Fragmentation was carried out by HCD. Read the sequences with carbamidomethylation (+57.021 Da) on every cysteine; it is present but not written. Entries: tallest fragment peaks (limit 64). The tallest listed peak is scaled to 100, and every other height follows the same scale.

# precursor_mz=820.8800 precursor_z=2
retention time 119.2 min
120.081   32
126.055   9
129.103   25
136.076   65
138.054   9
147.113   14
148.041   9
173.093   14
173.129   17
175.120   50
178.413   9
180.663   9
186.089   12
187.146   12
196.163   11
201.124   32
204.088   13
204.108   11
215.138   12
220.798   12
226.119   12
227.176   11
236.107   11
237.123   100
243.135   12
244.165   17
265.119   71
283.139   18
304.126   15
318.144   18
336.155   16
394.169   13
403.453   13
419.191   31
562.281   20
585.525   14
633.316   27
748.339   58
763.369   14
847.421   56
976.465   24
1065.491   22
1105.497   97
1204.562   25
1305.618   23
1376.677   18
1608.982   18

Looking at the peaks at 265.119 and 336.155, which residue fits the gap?
With a residue mass of 71.037, alanine (A) matches the gap of 71.036.

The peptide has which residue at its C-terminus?
It is arginine (R).

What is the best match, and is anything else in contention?
TYATVEEVDAAMNAR
Assignment confidence: near certain
Close rivals: none found

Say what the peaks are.
m/z 237.123: a2
m/z 1105.497: y10
m/z 265.119: b2
m/z 136.076: imm Y
m/z 748.339: y7
m/z 847.421: y8
m/z 175.120: y1
m/z 201.124: internal-TV
m/z 419.191: b4-H2O
m/z 633.316: y6
m/z 1204.562: y11
m/z 976.465: y9
m/z 1305.618: y12
m/z 562.281: y5
m/z 318.144: b3-H2O
m/z 173.129: internal-TV-CO
m/z 336.155: b3
m/z 173.093: internal-AT
m/z 186.089: internal-NA

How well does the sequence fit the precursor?
Calculated m/z: 820.8829; error: -3.5 ppm.

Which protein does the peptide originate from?
Heterogeneous nuclear ribonucleoprotein A1 (HNRNPA1, P09651), residues 61 to 75 (other genes whose proteins hold it: 1).